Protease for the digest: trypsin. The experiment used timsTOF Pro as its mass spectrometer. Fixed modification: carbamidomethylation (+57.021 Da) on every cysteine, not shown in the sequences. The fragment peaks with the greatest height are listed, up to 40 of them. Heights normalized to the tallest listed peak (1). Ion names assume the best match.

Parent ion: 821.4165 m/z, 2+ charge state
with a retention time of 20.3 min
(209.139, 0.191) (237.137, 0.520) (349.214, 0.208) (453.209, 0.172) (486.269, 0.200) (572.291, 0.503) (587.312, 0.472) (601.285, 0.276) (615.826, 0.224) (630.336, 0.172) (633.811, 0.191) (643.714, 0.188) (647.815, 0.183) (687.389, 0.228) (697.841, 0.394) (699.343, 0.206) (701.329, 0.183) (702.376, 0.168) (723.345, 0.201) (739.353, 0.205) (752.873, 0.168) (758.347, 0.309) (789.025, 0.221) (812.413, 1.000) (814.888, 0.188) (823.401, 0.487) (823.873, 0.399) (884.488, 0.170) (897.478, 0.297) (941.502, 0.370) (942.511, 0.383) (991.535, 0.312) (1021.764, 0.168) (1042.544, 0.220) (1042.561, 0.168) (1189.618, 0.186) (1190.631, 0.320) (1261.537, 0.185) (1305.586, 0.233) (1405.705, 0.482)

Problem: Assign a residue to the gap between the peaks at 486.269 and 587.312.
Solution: The match is threonine (T): gap 101.043, residue mass 101.048.

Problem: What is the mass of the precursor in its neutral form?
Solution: 1640.818 Da, from (m/z − 1.00728) × 2.

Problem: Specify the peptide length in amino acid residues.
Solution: Length: 15 residues.

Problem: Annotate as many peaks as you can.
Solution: 349.214: y3+ +TTK | 486.269: y4+ +H | 587.312: y5+ +T | 884.488: y8+ +PTV | 941.502: y9+ +G | 1042.561: y10+ +T | 1189.618: y11+ +F | 1405.705: y13+ +TD | 752.873: y14++ +V | 237.137: b2+ +HV | 453.209: b4+ +TD | 701.329: b6+ +FT | 758.347: b7+ +G | 697.841: b13++ | 739.353: b14-H2O++ | 209.139: a2+ | 812.413: precursor-H2O++ | 942.511: y9+ 13C

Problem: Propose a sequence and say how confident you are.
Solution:
1. HVTDFTGPTVTHTTK - 99%

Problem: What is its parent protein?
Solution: PDZ domain-containing protein (EDS130_LOCUS15541, A0A814HPB5, Adineta ricciae), residues 174 to 188 (other genes whose proteins hold it: 5).

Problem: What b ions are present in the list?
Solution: b2, b4, b6, b7 and b13.